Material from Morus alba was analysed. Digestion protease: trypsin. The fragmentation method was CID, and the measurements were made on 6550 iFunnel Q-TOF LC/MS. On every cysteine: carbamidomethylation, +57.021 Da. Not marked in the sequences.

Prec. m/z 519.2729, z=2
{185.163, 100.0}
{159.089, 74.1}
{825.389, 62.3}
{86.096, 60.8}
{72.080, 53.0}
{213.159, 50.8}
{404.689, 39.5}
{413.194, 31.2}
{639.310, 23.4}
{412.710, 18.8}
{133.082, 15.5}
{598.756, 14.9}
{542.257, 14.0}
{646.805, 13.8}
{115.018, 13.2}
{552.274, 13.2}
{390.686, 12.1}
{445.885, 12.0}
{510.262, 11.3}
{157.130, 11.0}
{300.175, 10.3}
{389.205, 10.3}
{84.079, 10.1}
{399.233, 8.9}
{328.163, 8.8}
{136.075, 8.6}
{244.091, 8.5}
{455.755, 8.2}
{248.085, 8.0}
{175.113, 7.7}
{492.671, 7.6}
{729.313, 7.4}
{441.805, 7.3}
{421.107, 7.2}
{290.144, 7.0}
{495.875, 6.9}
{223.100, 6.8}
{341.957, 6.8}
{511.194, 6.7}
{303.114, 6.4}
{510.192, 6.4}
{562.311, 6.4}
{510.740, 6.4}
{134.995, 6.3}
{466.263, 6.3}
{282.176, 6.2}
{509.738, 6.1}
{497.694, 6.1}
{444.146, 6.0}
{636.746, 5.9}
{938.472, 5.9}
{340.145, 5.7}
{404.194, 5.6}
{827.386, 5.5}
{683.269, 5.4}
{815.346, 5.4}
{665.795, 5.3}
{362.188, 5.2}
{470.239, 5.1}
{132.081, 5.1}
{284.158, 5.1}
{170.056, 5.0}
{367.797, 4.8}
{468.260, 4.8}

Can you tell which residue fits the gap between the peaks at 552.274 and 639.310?
For a gap of 87.036, the match is serine (S), with residue mass 87.032.

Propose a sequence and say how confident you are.
  VIWSYVDR	0.98

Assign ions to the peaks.
72.080 (V immonium) | 86.096 (L/I immonium) | 136.075 (Y immonium) | 159.089 (W immonium) | 185.163 (a(2)) | 213.159 (b(2)) | 290.144 (y(2)) | 389.205 (y(3)) | 399.233 (b(3)) | 404.194 (y(6)-H2O 2+) | 404.689 (y(6)-NH3 2+) | 413.194 (y(6) 2+) | 468.260 (b(4)-H2O) | 510.262 (precursor-H2O 2+) | 552.274 (y(4)) | 639.310 (y(5)) | 825.389 (y(6)) | 938.472 (y(7))